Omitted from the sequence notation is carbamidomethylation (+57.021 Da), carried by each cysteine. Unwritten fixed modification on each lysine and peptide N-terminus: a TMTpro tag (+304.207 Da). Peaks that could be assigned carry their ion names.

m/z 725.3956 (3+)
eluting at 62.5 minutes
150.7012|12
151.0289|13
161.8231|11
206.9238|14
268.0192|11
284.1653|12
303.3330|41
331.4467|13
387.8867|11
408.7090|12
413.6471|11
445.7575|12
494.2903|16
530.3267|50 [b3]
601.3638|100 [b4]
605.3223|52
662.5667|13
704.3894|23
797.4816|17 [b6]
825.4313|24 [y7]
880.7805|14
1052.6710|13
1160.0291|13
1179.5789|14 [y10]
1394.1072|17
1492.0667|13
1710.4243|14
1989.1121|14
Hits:
1. GPAAPVPTPEQHQAVNTR, 0.90
Mods: only the fixed ones
Calculated monoisotopic mass: 2173.1565 Da
Mass error: +3.9 ppm
Matched intensity: 35%
Bond coverage: 5 of 17
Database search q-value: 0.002
Measured neutral mass: 2173.165 Da
Order taken from the database: G1-A3, P5-V6, P7-T8, P9-Q11, H12-R18

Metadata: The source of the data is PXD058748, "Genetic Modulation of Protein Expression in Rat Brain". Sample from Rattus norvegicus. Digested with trypsin. Tandem mass spectra were obtained on Orbitrap Fusion by means of HCD fragmentation.